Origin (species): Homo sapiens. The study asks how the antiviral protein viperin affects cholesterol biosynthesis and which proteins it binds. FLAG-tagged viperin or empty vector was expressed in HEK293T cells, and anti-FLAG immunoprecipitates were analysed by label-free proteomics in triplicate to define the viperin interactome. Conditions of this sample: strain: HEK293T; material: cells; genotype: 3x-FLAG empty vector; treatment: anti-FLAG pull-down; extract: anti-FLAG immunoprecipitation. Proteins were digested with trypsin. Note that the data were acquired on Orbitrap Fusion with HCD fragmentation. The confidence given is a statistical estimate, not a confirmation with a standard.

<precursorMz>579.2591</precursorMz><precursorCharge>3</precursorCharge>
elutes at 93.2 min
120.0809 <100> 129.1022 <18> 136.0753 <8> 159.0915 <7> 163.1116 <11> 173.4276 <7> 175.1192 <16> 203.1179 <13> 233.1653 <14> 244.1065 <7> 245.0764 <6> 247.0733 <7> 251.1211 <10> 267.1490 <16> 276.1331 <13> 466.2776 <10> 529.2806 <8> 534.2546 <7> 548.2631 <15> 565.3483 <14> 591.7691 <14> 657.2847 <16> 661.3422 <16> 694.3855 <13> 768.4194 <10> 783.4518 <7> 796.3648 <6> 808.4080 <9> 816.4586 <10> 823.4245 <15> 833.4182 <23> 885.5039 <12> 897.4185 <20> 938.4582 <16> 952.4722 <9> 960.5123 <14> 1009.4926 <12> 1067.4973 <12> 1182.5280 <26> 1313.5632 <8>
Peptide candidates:
* GAFFMDEDEEVYKR (0.99)
Chemical formula: C77H110N18O26S; Explained intensity: 52%; Backbone bonds with an ion: 10 of 13; Taxon: Homo sapiens; Neutral mass: 1734.755 Da
Peak annotations:
120.0809 <100> [immonium F] 129.1022 <18> [unassigned] 136.0753 <8> [immonium Y] 159.0915 <7> [unassigned] 163.1116 <11> [unassigned] 173.4276 <7> [unassigned] 175.1192 <16> [y1] 203.1179 <13> [unassigned] 233.1653 <14> [unassigned] 244.1065 <7> [unassigned] 245.0764 <6> [internal-DE] 247.0733 <7> [internal-MD] 251.1211 <10> [unassigned] 267.1490 <16> [unassigned] 276.1331 <13> [b3] 466.2776 <10> [y3] 529.2806 <8> [unassigned] 534.2546 <7> [y8(2+)] 548.2631 <15> [unassigned] 565.3483 <14> [y4] 591.7691 <14> [y9(2+)] 657.2847 <16> [y10(2+)] 661.3422 <16> [unassigned] 694.3855 <13> [y5] 768.4194 <10> [unassigned] 783.4518 <7> [unassigned] 796.3648 <6> [unassigned] 808.4080 <9> [unassigned] 816.4586 <10> [unassigned] 823.4245 <15> [y6] 833.4182 <23> [unassigned] 885.5039 <12> [unassigned] 897.4185 <20> [unassigned] 938.4582 <16> [y7] 952.4722 <9> [unassigned] 960.5123 <14> [unassigned] 1009.4926 <12> [unassigned] 1067.4973 <12> [y8] 1182.5280 <26> [y9] 1313.5632 <8> [y10]